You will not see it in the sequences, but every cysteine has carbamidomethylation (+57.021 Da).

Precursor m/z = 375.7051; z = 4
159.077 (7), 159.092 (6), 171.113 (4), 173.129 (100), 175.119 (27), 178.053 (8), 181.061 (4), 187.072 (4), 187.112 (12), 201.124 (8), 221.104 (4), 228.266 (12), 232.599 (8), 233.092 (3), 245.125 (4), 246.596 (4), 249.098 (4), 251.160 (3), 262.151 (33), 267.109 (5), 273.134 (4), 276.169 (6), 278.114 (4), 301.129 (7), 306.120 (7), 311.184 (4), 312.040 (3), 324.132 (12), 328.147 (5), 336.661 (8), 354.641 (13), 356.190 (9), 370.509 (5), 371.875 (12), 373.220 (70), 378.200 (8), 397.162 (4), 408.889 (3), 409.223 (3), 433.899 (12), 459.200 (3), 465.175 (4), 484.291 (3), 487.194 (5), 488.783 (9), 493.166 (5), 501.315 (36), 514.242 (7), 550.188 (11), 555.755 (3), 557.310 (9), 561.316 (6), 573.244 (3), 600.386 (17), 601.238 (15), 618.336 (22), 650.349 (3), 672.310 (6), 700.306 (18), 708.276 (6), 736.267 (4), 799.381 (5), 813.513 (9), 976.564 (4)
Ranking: {"SLGEHYNVVKPTR": "almost certain"}
PTMs: none
Formula: C66H106N20O20
Theoretical neutral mass: 1498.7892 Da
Intensity explained: 62%
Backbone bonds with an ion: 8 of 12
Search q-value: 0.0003
Protein match: Peroxisomal N(1)-acetyl-spermine/spermidine oxidase-like (LOC112454659, A0A6J1PRI6)
Neutral mass: 1498.791 Da
Order not fixed by the main ion series: S1-L2, G3-E4, Y6-V8
Fragment assignments: 175.119 [y(1)], 276.169 [y(2)], 373.220 [y(3)], 187.112 [y(3)^2], 501.315 [y(4)], 251.160 [y(4)^2], 600.386 [y(5)], 976.564 [y(8)], 488.783 [y(8)^2], 557.310 [y(9)^2], 371.875 [y(9)^3], 650.349 [y(11)^2], 433.899 [y(11)^3], 201.124 [b(2)], 408.889 [b(11)^3], 356.190 [y(3)-NH3], 484.291 [y(4)-NH3], 173.129 [a(2)], 159.077 [int(GE-CO)], 171.113 [int(LG)], 187.072 [int(GE)], 249.098 [int(EH-H2O)], 267.109 [int(EH)], 273.134 [int(HY-CO)], 278.114 [int(YN)], 301.129 [int(HY)], 306.120 [int(GEH-H2O)], 324.132 [int(GEH)], 487.194 [int(GEHY)], 514.242 [int(HYNV)], 409.223 [b(11)^3+i]

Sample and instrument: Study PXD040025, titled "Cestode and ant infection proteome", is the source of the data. The material is from Temnothorax nylanderi. Haemolymph in ammonium bicarbonate, reduced (DTT), alkylated (iodoacetamide), LysC/trypsin digested, C18 StageTip; nanoLC 50 cm C18, 90 min gradient, Orbitrap Exploris 480 Top20 DDA with HCD. Digested with trypsin. Ions fragmented via HCD.